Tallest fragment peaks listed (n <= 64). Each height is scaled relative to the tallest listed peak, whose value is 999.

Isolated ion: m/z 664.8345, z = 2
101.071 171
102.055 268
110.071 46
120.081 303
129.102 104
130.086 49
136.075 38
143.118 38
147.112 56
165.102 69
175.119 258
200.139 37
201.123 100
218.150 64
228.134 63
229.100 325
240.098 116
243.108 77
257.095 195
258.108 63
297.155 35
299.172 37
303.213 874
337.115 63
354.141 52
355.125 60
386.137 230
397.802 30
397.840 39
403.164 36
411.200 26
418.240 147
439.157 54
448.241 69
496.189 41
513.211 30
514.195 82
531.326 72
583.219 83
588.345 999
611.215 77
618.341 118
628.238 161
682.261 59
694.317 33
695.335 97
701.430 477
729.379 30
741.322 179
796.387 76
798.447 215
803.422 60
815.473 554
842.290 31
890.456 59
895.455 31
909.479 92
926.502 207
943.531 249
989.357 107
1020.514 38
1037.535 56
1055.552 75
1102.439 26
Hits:
1. C(pyrocam)LEQNLGIDKR 75%
Fragment ions:
101.071 171 immonium Q
102.055 268 immonium E
110.071 46 unassigned
120.081 303 unassigned
129.102 104 unassigned
130.086 49 unassigned
136.075 38 unassigned
143.118 38 unassigned
147.112 56 unassigned
165.102 69 unassigned
175.119 258 y1
200.139 37 int NL-CO
201.123 100 unassigned
218.150 64 unassigned
228.134 63 int NL
229.100 325 a2
240.098 116 int EQ-H2O
243.108 77 int QN
257.095 195 b2
258.108 63 int EQ
297.155 35 unassigned
299.172 37 unassigned
303.213 874 y2
337.115 63 unassigned
354.141 52 unassigned
355.125 60 unassigned
386.137 230 b3
397.802 30 unassigned
397.840 39 unassigned
403.164 36 unassigned
411.200 26 unassigned
418.240 147 y3
439.157 54 unassigned
448.241 69 unassigned
496.189 41 b4-H2O
513.211 30 unassigned
514.195 82 b4
531.326 72 y4
583.219 83 unassigned
588.345 999 y5
611.215 77 b5-NH3
618.341 118 unassigned
628.238 161 b5
682.261 59 unassigned
694.317 33 unassigned
695.335 97 unassigned
701.430 477 y6
729.379 30 unassigned
741.322 179 b6
796.387 76 unassigned
798.447 215 y7-NH3
803.422 60 unassigned
815.473 554 y7
842.290 31 unassigned
890.456 59 unassigned
895.455 31 unassigned
909.479 92 unassigned
926.502 207 y8-NH3
943.531 249 y8
989.357 107 unassigned
1020.514 38 unassigned
1037.535 56 unassigned
1055.552 75 y9-NH3
1102.439 26 unassigned

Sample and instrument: This one is from Schistosoma mansoni. Proteins were cut into peptides with trypsin. The experiment used Q Exactive HF as its mass spectrometer.